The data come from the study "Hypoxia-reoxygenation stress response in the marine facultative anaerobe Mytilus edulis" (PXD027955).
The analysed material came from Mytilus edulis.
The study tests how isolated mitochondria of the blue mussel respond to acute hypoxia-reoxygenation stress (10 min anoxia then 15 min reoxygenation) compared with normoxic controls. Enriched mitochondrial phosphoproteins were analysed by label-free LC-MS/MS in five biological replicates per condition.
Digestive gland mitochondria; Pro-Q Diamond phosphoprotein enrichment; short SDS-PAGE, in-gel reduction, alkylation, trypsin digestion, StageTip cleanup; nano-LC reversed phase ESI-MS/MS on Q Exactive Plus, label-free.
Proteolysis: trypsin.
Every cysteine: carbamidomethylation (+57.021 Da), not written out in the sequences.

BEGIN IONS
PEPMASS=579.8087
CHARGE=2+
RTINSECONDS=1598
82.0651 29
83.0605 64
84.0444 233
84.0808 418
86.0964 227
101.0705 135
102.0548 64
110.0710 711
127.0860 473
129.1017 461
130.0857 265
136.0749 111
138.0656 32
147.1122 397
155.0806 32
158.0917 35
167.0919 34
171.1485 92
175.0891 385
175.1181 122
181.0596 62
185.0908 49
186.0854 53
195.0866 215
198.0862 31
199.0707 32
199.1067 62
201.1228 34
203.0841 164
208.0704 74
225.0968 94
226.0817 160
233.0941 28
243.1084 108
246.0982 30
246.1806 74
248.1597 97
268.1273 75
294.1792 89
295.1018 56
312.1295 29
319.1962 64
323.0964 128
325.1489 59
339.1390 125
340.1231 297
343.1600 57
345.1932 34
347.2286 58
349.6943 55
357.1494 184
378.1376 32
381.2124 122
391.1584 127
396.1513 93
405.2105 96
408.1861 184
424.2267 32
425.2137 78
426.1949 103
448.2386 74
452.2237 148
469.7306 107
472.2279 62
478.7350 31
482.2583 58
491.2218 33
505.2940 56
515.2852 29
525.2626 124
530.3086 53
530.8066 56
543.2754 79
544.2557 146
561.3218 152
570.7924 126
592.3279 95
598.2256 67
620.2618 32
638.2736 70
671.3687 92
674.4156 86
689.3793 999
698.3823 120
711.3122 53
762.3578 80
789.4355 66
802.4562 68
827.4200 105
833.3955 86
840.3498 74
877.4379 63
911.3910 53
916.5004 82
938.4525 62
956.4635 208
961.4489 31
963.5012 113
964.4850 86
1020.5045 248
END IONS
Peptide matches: {"QNNIPSGTTVK": "99%"}
Mods: none; Chemical formula: C48H83N15O18; Mass error: -1.0 ppm; Bond coverage: 8 of 10; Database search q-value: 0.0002; Precursor neutral mass: 1157.603 Da; Order not fixed by the main ion series: Q1-N2, G7-T8
Identified fragments:
ion	m/z
y7	689.3793
y1-H2O	129.1017
Imm-K-NH3	84.0808
y1	147.1122
b3-NH3	340.1231
y1-NH3	130.0857
Imm-Q-NH3	84.0444
Imm-L/I	86.0964
b3	357.1494
b2-NH3	226.0817
b4-H2O	452.2237
a1	101.0705
precursor-H2O++	570.7924
b3-H2O	339.1390
b2	243.1084
y6	592.3279
b2-H2O	225.0968
y7-H2O	671.3687
y9	916.5004
PSGTTV internal	543.2754
y2	246.1806
y8	802.4562
y3	347.2286
PSGT internal	343.1600
y5	505.2940
y7++	345.1932
Probably co-isolated: AMEEHLEATK (2+), giving b2 203.0841, y2 248.1597, y3 319.1962, y4 448.2386, y5 561.3218, b5 598.2256, y6 698.3823, b6 711.3122, y7 827.4200, b7 840.3498, b8 911.3910, y8 956.4635